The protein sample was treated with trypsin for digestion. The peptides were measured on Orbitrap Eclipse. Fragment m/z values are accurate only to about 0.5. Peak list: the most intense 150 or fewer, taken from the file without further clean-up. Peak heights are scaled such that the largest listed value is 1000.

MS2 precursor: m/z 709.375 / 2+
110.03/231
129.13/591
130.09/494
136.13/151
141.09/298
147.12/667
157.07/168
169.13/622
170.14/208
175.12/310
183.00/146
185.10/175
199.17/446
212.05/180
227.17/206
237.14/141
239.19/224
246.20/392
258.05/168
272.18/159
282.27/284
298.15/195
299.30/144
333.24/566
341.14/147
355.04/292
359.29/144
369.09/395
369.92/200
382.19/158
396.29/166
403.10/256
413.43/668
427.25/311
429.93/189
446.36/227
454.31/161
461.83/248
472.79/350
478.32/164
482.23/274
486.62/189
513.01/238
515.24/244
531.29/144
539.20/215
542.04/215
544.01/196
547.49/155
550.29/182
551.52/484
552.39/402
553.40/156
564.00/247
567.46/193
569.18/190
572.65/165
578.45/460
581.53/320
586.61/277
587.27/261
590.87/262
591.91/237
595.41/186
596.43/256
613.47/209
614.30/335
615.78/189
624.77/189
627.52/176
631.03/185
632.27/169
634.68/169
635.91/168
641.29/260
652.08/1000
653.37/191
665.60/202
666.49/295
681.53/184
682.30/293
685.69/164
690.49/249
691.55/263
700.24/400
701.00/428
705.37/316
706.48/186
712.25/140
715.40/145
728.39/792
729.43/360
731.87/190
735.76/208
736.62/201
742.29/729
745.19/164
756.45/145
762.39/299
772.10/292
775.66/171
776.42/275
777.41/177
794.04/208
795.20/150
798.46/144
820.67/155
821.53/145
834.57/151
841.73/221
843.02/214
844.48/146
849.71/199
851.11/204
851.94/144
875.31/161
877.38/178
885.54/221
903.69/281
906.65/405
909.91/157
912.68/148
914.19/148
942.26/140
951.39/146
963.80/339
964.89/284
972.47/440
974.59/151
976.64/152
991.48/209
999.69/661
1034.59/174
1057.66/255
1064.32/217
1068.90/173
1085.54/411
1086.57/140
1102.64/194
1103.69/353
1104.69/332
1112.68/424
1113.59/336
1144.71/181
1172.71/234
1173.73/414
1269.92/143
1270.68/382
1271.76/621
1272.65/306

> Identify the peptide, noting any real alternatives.
DRQDVNPFLSVK
Estimated confidence: secure, 99%

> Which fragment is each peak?
129.13	y1-H2O
147.12	y1
246.20	y2
272.18	b2
333.24	y3
382.19	b3-H2O
446.36	y4
515.24	b4
614.30	b5
652.08	y11^2
690.49	y6
700.24	precursor-H2O^2
728.39	b6
729.43	b6 13C
885.54	y8-H2O
903.69	y8
972.47	b8
1085.54	b9
1086.57	b9 13C
1271.76	b11
1272.65	b11 13C

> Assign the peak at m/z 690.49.
You are looking at y6 at m/z 690.49, which corresponds to the last 6 residues (PFLSVK), charge 1+.